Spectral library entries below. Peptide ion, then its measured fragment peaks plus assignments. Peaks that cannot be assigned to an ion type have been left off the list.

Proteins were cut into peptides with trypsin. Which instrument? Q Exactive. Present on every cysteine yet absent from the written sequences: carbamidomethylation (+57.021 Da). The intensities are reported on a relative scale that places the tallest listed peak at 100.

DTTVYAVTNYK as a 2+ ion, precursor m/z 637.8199
(129.103;44) "y1-18"
(130.086;14) "y1-17"
(136.076;70) "Imm-Y"
(147.113;26) "y1"
(171.113;7) "internal-AV"
(173.129;41) "internal-TV-28"
(183.113;10) "internal-TV-18"
(189.087;21) "a2"
(199.072;47) "b2-18"
(201.124;89) "internal-TV"
(207.113;11) "internal-YA-28"
(216.099;24) "internal-TN"
(217.082;13) "b2"
(235.108;26) "internal-YA"
(235.145;8) "internal-VY-28"
(263.139;6) "internal-VY"
(300.120;100) "b3-18"
(310.177;31) "y2"
(315.168;6) "internal-VTN"
(318.128;7) "b3"
(334.177;13) "internal-VYA"
(379.159;7) "internal-TNY"
(386.205;8) "internal-AVTN"
(399.189;16) "b4-18"
(407.193;15) "y3-17"
(424.221;27) "y3"
(435.224;9) "internal-TVYA"
(508.242;12) "y4-17"
(525.269;48) "y4"
(624.335;21) "y5"
(695.377;28) "y6"
(858.436;65) "y7"
Confidence: very strong, 99%

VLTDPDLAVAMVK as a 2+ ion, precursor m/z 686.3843
(129.103;16) "y1-18"
(130.087;13) "y1-17"
(147.113;19) "y1"
(157.134;24) "internal-LA-28"
(171.113;5) "internal-AV"
(185.092;9) "internal-DP-28"
(185.129;6) "internal-LA"
(185.165;100) "a2"
(187.145;7) "internal-LT-28"
(197.129;5) "internal-LT-18"
(201.124;5) "internal-DL-28"
(203.085;6) "internal-AM"
(213.088;24) "internal-DP"
(213.160;47) "b2"
(215.140;7) "internal-LT"
(229.119;6) "internal-DL"
(242.151;4) "internal-AVA"
(246.181;7) "y2"
(284.197;3) "internal-LAV"
(302.154;3) "internal-VAM"
(326.171;16) "internal-PDL"
(328.115;6) "internal-DPD"
(377.224;6) "y3"
(397.208;14) "internal-PDLA"
(448.261;16) "y4"
(472.268;9) "y9^2+"
(496.276;8) "internal-PDLAV"
(547.331;8) "y5"
(567.313;13) "internal-PDLAVA"
(618.370;4) "y6"
(731.452;4) "y7"
(846.476;4) "y8"
(943.528;25) "y9"
(1159.595;8) "y11"
Confidence: very strong, 99%

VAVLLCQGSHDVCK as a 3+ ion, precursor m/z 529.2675
(101.071;13) "Imm-Q"
(110.072;15) "Imm-H"
(129.103;97) "y1-18"
(130.087;15) "y1-17"
(133.044;100) "Imm-C(cam)"
(143.119;81) "a2"
(147.113;21) "y1"
(171.113;84) "b2"
(270.181;16) "b3"
(307.145;25) "y2"
(406.213;10) "y3"
(802.349;30) "y7"
(913.389;22) "y8-17"
(1090.439;41) "y9"
(1203.528;17) "y10"
Confidence: very strong, 99%